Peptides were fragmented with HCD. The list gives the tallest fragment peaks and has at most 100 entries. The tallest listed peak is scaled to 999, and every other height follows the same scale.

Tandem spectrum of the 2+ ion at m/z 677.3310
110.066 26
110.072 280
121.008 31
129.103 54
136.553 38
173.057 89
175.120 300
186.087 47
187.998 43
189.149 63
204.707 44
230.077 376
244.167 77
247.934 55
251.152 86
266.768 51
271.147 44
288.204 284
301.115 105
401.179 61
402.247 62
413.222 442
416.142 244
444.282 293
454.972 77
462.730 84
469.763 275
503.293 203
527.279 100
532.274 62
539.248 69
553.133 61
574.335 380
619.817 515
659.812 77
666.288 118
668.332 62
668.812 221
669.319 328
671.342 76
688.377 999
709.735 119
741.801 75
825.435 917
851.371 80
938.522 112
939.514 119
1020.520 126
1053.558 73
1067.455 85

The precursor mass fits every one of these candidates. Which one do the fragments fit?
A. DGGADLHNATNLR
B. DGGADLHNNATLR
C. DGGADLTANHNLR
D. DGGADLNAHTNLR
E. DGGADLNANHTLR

A.

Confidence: 0.99
Labelled peaks: {"Imm-H": 110.072, "b2": 173.057, "y1": 175.120, "internal NA": 186.087, "b3": 230.077, "internal LH": 251.152, "y2": 288.204, "b4": 301.115, "internal NATN": 401.179, "y3": 402.247, "y7^2+": 413.222, "b5": 416.142, "y8^2+": 469.763, "y4": 503.293, "y9^2+": 527.279, "y5": 574.335, "y12^2+": 619.817, "b7": 666.288, "precursor-H2O^2+": 668.332, "precursor-NH3^2+": 668.812, "precursor-NH3^2+ 13C": 669.319, "y6-NH3": 671.342, "y6": 688.377, "y7": 825.435, "b9": 851.371, "y8": 938.522, "y9": 1053.558}